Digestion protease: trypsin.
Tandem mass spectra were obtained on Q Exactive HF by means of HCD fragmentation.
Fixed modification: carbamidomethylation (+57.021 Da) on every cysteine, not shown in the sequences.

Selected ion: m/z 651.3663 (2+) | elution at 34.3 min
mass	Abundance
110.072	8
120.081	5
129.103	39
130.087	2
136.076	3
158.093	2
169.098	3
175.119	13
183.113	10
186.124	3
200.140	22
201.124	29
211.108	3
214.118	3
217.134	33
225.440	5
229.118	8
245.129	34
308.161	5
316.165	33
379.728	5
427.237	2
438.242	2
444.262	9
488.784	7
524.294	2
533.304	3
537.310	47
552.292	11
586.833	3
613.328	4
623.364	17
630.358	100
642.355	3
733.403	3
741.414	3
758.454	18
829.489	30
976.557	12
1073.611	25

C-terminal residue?
That is arginine (R).

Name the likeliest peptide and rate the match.
EVPFAKPGSLTR
Match confidence: 99%

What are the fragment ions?
y(1) = 175.119 | y(5) = 533.304 | y(6) = 630.358 | y(7) = 758.454 | y(7)^2+ = 379.728 | y(8) = 829.489 | y(9) = 976.557 | y(9)^2+ = 488.784 | y(10) = 1073.611 | y(10)^2+ = 537.310 | b(2) = 229.118 | y(1)-NH3 = 158.093 | y(6)-NH3 = 613.328 | b(2)-H2O = 211.108 | b(3)-H2O = 308.161 | a(2) = 201.124 | prec-H2O^2+ = 642.355 | internal AK = 200.140 | internal PF-CO = 217.134 | internal PF = 245.129 | internal PFA = 316.165 | internal PFAK = 444.262 | Imm-F = 120.081

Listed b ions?
b2.

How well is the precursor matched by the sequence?
Error +3.2 ppm vs. calculated m/z 651.3642.

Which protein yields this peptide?
Iron-sulfur cluster carrier protein (OGH68_24060, A0ABY6IE63), residues 101 to 112.